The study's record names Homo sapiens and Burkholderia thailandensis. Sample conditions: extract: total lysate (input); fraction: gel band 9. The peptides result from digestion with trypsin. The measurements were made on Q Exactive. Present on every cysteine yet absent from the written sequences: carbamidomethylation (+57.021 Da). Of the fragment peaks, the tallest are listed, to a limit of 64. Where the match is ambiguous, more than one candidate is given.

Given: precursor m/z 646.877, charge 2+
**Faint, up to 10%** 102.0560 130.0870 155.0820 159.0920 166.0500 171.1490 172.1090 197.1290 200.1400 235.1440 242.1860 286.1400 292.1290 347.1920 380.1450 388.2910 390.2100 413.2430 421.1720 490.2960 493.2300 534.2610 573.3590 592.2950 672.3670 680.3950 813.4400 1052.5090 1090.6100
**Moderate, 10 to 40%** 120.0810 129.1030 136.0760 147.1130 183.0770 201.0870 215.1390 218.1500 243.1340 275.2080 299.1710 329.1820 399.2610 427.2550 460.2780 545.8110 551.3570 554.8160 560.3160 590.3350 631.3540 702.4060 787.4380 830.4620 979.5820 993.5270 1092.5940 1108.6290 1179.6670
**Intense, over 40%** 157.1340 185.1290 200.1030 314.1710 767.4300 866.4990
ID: LAEIVSEYLKK [99%]
Mods: none | Formula: C60H101N13O18 | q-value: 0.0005 | Protein: Single-stranded DNA-binding protein (ssb, A0AAW9D6X2) | Position in protein: 62-72 | Taxon: Burkholderia thailandensis
Explained peaks: 185.1290 [b2], 866.4990 [y7], 314.1710 [b3], 767.4300 [y6], 157.1340 [a2], 1108.6290 [y9], 979.5820 [y8], 183.0770 [int(AE-H2O)], 129.1030 [y1-H2O], 545.8110 [y9-H2O++], 136.0760 [imm Y], 427.2550 [b4], 147.1130 [y1], 243.1340 [int(EI)], 215.1390 [int(EI-CO)], 590.3350 [y10++], 554.8160 [y9++], 201.0870 [int(AE)], 275.2080 [y2], 551.3570 [y4], 399.2610 [a4], 1179.6670 [y10], 130.0870 [y1-NH3], 680.3950 [y5], 413.2430 [int(AEIV)], 388.2910 [y3], 380.1450 [int(SEY)], 102.0560 [imm E], 493.2300 [int(SEYL)], 490.2960 [y8++], 1090.6100 [y9-H2O], 242.1860 [int(LK)]